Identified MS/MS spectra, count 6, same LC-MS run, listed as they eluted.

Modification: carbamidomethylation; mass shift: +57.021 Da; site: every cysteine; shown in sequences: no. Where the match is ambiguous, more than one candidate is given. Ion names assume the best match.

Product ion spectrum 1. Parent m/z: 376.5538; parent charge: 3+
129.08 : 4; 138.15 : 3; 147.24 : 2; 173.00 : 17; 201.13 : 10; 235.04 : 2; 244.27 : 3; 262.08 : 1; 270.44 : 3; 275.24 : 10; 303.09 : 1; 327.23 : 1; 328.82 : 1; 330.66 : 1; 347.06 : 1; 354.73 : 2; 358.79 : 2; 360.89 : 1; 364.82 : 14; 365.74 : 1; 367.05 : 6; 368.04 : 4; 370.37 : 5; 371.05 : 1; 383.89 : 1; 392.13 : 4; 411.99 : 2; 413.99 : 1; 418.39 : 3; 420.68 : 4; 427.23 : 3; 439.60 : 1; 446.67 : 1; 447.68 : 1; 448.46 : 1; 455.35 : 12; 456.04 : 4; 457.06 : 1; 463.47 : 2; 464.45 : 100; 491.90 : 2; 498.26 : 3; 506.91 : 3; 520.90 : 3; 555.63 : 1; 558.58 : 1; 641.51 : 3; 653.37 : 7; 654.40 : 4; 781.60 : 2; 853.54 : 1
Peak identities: 464.45 y(9)(2+), 173.00 a(2) or b(4)(2+), 455.35 y(9)-H2O(2+), 275.24 y(2), 201.13 b(2), 420.68 y(8)(2+), 418.39 b(9)-H2O(2+), 427.23 b(9)(2+), 641.51 b(7), 244.27 y(4)(2+), 520.90 y(10)(2+), 138.15 y(2)(2+), 147.24 y(1)
Rank 1: SLSGPKAPDKK (0.99)
Mass error: +4.4 ppm
Matched intensity: 64%
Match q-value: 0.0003
Order not shown by the fragments: G4-A7, P8-D9

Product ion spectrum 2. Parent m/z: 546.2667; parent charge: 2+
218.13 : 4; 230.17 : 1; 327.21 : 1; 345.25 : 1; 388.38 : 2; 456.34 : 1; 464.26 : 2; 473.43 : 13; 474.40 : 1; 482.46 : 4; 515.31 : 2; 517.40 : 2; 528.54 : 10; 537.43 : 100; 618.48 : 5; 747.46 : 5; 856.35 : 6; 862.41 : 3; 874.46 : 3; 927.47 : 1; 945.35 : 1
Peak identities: 537.43 parent-H2O(2+), 473.43 y(9)-H2O(2+), 856.35 b(9)-H2O, 747.46 y(7), 618.48 y(6), 482.46 y(9)(2+), 218.13 y(2), 874.46 b(9), 862.41 y(8), 517.40 y(5), 388.38 y(4), 345.25 b(4), 927.47 b(10)-H2O, 230.17 b(3), 327.21 b(4)-H2O
Rank 1: AGTDETEAVAK (0.99)
Mass error: +4.2 ppm
Matched intensity: 90%
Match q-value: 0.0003
Order not shown by the fragments: A1-G2, A8-V9, A10-K11

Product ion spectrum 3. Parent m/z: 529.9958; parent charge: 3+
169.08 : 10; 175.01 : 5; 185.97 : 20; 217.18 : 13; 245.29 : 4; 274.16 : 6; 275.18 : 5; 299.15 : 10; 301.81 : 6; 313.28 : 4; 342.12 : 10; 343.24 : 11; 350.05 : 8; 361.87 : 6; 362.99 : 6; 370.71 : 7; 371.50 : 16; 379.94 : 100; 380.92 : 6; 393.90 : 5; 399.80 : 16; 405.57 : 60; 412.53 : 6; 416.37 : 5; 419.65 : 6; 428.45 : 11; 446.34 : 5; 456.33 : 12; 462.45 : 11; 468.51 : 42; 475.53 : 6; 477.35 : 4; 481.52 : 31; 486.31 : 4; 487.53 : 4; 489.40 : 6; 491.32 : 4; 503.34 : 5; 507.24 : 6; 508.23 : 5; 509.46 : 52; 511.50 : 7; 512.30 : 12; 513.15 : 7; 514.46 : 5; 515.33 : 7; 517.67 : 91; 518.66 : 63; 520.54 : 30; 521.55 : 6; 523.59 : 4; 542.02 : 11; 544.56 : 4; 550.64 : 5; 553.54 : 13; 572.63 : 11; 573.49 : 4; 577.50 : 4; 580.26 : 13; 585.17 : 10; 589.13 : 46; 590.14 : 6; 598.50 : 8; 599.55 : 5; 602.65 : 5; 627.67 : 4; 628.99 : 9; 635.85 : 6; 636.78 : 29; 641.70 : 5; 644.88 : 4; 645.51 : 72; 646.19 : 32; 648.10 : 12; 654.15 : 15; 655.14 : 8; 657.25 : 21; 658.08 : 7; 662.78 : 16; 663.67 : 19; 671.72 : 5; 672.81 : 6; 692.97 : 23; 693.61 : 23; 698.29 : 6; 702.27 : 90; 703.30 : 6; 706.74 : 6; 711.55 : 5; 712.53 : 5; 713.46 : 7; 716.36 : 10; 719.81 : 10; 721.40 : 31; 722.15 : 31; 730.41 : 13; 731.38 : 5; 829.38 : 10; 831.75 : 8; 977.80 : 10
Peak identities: 702.27 y(13)(2+), 645.51 y(12)(2+), 509.46 y(4), 589.13 y(11)(2+) or b(12)(2+), 468.51 y(13)(3+), 481.52 b(14)(3+), 721.40 b(14)(2+), 657.25 b(13)(2+), 185.97 b(2), 553.54 y(10)(2+), 299.15 b(3), 169.08 b(2)-NH3, 489.40 y(9)(2+)
Rank 1: GQILAKPGSVKPHKK (0.99)
Mass error: +2.2 ppm
Matched intensity: 29%
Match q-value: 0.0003
Order not shown by the fragments: G1-Q2, L4-A5, P7-K11, P12-H13

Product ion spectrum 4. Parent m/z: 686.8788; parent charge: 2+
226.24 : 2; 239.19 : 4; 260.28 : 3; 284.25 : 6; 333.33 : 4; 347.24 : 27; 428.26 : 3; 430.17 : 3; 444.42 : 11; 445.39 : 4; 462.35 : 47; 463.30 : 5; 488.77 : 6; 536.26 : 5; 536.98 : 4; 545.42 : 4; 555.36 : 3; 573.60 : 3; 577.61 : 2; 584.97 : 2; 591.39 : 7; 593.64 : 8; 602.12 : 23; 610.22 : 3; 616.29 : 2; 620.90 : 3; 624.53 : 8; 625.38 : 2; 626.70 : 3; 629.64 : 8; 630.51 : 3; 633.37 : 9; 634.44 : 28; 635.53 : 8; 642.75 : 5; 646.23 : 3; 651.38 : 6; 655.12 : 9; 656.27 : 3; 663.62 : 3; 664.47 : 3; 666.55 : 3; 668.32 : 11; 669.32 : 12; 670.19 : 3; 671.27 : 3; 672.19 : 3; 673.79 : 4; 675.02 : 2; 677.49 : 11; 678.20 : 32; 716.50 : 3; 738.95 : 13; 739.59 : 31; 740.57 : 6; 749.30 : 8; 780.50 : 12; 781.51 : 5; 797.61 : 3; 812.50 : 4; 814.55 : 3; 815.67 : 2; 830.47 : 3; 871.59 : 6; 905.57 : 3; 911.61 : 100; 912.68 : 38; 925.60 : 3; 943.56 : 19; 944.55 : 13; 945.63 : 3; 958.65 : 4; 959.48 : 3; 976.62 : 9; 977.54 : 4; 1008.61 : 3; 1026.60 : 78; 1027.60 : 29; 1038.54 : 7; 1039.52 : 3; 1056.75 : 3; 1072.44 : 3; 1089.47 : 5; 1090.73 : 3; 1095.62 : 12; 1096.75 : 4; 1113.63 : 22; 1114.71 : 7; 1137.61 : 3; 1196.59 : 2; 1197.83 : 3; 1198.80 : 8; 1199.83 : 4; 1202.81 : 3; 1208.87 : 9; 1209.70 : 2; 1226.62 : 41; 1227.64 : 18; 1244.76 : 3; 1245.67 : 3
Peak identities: 911.61 b(9), 1026.60 b(10), 462.35 y(4), 1226.62 b(12), 912.68 b(9) isotope, 678.20 parent-H2O(2+), 739.59 b(7), 1027.60 b(10) isotope, 634.44 y(6), 347.24 y(3), 602.12 y(11)(2+), 1113.63 b(11), 1227.64 b(12) isotope, 1095.62 b(11)-H2O, 444.42 y(4)-H2O or y(8)-H2O(2+), 976.62 y(9), 1208.87 b(12)-H2O, 624.53 b(6), 635.53 y(6) isotope, 1198.80 a(12), 1114.71 b(11) isotope, 740.57 b(7) isotope, 284.25 b(3), 463.30 y(4) isotope, 977.54 y(9) isotope, 260.28 y(2), 905.57 y(8), 1008.61 b(10)-H2O, 1202.81 y(11), 616.29 y(6)-H2O, 625.38 b(6) isotope
Rank 1: AVLIARDGDDSIK (0.99)
Mass error: +5.3 ppm
Matched intensity: 65%
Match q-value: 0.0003
Order not shown by the fragments: A1-V2, G8-D9

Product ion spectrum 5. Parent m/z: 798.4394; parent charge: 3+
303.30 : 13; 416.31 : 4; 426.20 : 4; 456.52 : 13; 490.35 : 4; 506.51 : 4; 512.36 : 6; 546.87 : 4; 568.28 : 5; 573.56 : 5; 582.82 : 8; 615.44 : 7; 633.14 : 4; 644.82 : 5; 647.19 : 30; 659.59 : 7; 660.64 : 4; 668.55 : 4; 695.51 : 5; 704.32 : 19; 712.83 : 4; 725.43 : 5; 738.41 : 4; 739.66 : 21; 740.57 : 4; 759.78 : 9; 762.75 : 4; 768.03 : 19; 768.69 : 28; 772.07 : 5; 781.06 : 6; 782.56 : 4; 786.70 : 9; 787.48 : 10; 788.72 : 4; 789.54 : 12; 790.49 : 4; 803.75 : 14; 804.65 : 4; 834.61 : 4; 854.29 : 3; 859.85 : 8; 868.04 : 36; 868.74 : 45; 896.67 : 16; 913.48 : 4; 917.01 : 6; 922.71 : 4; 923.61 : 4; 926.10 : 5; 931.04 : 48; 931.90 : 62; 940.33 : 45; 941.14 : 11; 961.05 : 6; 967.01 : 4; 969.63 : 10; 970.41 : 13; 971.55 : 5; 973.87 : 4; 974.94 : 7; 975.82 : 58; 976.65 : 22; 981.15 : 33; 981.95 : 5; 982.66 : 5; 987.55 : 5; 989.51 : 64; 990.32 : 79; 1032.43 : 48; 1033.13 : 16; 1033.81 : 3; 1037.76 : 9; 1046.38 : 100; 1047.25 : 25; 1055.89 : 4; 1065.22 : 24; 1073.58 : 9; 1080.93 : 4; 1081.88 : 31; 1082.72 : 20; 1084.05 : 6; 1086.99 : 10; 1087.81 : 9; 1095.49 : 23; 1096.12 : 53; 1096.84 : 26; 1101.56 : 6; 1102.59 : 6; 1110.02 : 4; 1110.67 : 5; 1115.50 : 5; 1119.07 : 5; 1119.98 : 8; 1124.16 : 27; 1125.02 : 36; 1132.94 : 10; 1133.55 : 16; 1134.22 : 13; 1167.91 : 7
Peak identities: 1046.38 b(21)(2+), 989.51 b(20)(2+), 931.04 b(19)-H2O(2+), 940.33 b(19)(2+), 868.04 b(17)(2+), 647.19 b(12)(2+), 1124.16 b(23)(2+), 1095.49 b(22)(2+), 739.66 b(14)(2+), 704.32 b(13)(2+), 768.03 b(15)(2+), 896.67 b(18)(2+), 803.75 b(16)(2+), 303.30 y(3), 969.63 y(20)(2+) or y(11)-H2O, 1101.56 y(12), 772.07 y(16)(2+), 1119.07 y(23)(2+), 987.55 y(11), 416.31 y(4)
Rank 1: RAVEAPARQIAENAGAEGSVIVGK (0.99)
Mass error: +5.9 ppm
Matched intensity: 34%
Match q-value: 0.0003
Order not shown by the fragments: A2-R8, Q9-E12

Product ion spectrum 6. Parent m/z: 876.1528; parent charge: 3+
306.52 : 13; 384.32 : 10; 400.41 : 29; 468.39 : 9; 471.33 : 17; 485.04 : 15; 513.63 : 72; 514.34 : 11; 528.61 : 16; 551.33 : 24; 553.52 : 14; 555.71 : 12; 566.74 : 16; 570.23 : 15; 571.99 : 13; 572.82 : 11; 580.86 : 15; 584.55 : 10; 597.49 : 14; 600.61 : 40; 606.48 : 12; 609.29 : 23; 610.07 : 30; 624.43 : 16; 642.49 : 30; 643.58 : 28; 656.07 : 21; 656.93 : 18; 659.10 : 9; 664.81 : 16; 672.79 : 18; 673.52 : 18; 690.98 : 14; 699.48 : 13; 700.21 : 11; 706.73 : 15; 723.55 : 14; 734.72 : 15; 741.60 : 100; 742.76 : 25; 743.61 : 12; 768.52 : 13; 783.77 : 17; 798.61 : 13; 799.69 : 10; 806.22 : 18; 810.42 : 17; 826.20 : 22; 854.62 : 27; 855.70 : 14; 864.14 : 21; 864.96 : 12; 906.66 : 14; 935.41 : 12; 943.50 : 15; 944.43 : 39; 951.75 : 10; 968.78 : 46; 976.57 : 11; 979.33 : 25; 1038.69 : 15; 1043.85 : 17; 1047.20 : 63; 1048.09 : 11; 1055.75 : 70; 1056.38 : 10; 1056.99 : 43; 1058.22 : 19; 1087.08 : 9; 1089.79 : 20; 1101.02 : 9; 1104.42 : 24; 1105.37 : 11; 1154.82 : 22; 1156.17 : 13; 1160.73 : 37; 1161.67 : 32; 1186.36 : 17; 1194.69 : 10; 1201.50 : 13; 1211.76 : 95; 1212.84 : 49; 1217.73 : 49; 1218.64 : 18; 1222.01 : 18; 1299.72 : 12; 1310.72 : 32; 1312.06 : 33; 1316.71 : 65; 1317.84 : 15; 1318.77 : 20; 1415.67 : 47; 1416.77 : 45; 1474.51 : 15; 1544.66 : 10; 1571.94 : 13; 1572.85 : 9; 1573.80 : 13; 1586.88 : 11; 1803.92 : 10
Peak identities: 741.60 y(6), 1211.76 y(11), 513.63 y(15)(3+) or y(4), 1055.75 y(9), 1316.71 b(13), 1212.84 y(11) isotope, 1217.73 b(12), 968.78 y(8), 600.61 b(12)-H2O(2+), 1160.73 b(11), 1161.67 b(11) isotope, 642.49 y(5), 400.41 y(3), 854.62 y(7), 742.76 y(6) isotope, 1104.42 y(21)(2+), 826.20 y(16)(2+), 1154.82 y(10), 656.07 y(12)(2+), 1089.79 b(10), 1218.64 b(12) isotope, 528.61 y(9)(2+), 485.04 y(8)(2+), 1038.69 y(9)-NH3, 1317.84 b(13) isotope, 580.86 b(11)(2+), 855.70 y(7) isotope, 723.55 y(6)-H2O, 699.48 b(14)-H2O(2+), 1571.94 b(16), 606.48 y(11)(2+) or b(6), 976.57 b(9), 1572.85 b(16) isotope, 659.10 b(13)(2+)
Rank 1: NAAYDAVRDLAGVVGVSNLVELKPR (0.99)
Mass error: +4.8 ppm
Matched intensity: 48%
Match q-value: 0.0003
Order not shown by the fragments: N1-Y4, D5-D9, E21-L22, K23-R25

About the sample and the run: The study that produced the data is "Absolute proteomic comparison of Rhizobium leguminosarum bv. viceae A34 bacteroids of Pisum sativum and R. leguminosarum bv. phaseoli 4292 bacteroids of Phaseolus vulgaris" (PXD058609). Bacteroids purified from nodules, proteins acetone-precipitated, reduced, alkylated, digested with trypsin/Lys-C, spiked with Hi3 Phos B standard; nanoACQUITY UPLC 100 min gradient, LTQ-Orbitrap. Recorded for this sample: material: root nodule bacteroids. Proteolysis was carried out with trypsin. Mass spectrometer LTQ Orbitrap, fragmentation CID. Low-resolution MS/MS; allow 0.5 m/z on fragment masses.